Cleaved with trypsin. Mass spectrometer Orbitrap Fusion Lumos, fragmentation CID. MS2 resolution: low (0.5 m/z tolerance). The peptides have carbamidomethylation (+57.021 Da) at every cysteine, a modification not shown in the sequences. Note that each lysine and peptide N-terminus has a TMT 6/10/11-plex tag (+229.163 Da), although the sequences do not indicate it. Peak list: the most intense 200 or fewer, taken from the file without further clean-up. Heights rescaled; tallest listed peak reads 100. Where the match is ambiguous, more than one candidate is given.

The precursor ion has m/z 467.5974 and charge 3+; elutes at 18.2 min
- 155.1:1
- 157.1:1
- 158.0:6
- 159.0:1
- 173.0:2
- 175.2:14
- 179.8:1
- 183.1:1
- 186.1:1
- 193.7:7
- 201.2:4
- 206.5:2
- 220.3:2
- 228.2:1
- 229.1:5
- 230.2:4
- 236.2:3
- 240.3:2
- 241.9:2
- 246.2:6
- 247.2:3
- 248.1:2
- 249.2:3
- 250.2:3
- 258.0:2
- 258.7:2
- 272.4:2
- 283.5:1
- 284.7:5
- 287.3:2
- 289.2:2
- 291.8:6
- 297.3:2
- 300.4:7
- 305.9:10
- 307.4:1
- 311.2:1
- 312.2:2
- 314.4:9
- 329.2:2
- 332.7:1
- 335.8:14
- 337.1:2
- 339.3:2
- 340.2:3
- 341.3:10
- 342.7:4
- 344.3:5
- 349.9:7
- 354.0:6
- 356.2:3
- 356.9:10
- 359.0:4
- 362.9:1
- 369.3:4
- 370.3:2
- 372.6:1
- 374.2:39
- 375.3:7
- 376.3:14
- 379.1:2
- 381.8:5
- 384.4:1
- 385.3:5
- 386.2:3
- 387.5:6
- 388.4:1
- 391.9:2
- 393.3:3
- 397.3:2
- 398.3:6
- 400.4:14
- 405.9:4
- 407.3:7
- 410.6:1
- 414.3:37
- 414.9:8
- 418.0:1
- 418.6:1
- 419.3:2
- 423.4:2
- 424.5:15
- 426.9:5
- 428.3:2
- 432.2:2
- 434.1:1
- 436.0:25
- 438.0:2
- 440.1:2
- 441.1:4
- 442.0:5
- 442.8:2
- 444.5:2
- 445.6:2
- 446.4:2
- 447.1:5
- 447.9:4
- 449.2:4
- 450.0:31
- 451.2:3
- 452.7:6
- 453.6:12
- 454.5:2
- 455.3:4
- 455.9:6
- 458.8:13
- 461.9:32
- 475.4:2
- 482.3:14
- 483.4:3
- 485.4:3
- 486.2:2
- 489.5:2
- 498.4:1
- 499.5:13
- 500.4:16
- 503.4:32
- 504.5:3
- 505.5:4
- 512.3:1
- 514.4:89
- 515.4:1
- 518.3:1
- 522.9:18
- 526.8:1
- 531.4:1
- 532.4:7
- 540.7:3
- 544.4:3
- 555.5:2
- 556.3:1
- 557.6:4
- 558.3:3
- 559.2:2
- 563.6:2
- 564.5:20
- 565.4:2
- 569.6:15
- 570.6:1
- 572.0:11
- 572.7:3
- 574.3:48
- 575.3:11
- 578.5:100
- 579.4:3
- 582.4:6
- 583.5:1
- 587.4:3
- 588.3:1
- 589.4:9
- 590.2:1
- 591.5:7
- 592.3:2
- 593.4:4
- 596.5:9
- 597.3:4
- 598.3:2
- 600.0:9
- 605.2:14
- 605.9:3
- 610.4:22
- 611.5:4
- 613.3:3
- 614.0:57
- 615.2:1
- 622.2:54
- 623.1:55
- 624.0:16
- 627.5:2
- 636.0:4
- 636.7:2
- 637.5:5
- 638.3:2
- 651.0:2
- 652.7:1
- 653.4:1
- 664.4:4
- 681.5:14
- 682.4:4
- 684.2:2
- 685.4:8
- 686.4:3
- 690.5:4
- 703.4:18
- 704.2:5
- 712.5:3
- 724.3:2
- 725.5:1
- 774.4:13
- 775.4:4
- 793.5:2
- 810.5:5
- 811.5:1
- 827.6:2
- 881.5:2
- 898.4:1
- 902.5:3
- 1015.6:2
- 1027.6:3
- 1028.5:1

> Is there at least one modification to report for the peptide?
No modification to report.

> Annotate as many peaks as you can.
m/z 175.2: y1 +R
m/z 246.2: y2 +A
m/z 374.2: y3 +Q
m/z 503.4: y4 +E
m/z 574.3: y5 +A
m/z 703.4: y6 +E
m/z 774.4: y7 +A
m/z 902.5: y8 +Q
m/z 1015.6: y9 +L
m/z 314.4: b3²⁺ +RLQ
m/z 414.3: b5²⁺ +AE
m/z 450.0: b6²⁺ +A
m/z 1027.6: b7 +E
m/z 514.4: b7²⁺
m/z 578.5: b8²⁺ +Q
m/z 614.0: b9²⁺ +A
m/z 482.3: b2-NH3
m/z 610.4: b3-NH3
m/z 681.5: b4-NH3
m/z 569.6: b8-H2O²⁺
m/z 499.5: b2 or y9-H2O²⁺
m/z 461.9: precursor-H2O³⁺
m/z 375.3: y3 iso1
m/z 483.4: b2-NH3 iso1
m/z 504.5: y4 iso1
m/z 575.3: y5 iso1
m/z 611.5: b3-NH3 iso1
m/z 682.4: b4-NH3 iso1
m/z 704.2: y6 iso1
m/z 775.4: y7 iso1
m/z 1028.5: b7 iso1

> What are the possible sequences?
RLQAEAEQAR
Match probability: 99%

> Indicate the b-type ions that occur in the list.
b3, b5, b6, b7, b8 and b9.

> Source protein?
Laminin subunit beta-3 (Lamb3, Q61087), residues 957 to 966.

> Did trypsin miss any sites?
The count is 1, after R1.